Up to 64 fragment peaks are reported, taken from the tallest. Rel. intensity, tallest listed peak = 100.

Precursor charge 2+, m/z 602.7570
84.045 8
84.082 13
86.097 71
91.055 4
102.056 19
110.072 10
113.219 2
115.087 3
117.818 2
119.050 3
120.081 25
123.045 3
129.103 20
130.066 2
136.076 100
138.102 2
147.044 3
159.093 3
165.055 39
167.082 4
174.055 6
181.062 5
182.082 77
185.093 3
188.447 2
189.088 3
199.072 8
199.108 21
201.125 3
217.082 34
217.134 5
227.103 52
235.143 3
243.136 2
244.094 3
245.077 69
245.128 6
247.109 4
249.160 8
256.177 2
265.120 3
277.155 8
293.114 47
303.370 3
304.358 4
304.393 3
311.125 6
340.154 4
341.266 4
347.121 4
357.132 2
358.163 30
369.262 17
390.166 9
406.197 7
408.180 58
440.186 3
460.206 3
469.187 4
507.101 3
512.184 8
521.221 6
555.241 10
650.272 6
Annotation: 182.082 [y1]; 311.125 [y2]; 408.180 [y3]; 555.241 [y4]; 245.077 [b2]; 358.163 [b3]; 521.221 [b4]; 650.272 [b5]; 293.114 [y2-H2O]; 390.166 [y3-H2O]; 340.154 [b3-H2O]; 217.082 [a2]; 199.108 [internal-PE-CO]; 217.134 [internal-FP-CO]; 227.103 [internal-PE]; 243.136 [internal-EL]; 245.128 [internal-FP]; 249.160 [internal-LY-CO]; 277.155 [internal-LY]; 406.197 [internal-ELY]; 440.186 [internal-YEF]; 84.045 [imm. E-H2O]; 86.097 [imm. L/I]; 102.056 [imm. E]; 120.081 [imm. F]; 136.076 [imm. Y]
Match: DELYEFPEY 99%
PTMs: none
Monoisotopic mass: 1203.4972 Da
Mass error: +1.9 ppm
Explained intensity: 76%
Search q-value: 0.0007
Protein match: Lysine-specific histone demethylase 2 (KDM1B, Q8NB78)
Precursor neutral mass: 1203.499 Da
Residues the ladder does not order: D1-E2

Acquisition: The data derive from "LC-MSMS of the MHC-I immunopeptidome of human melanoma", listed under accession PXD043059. organism=Homo sapiens. Was there a digestion step? No, the peptides were measured without protease treatment. The mass spectrometer used for acquisition was orbitrap.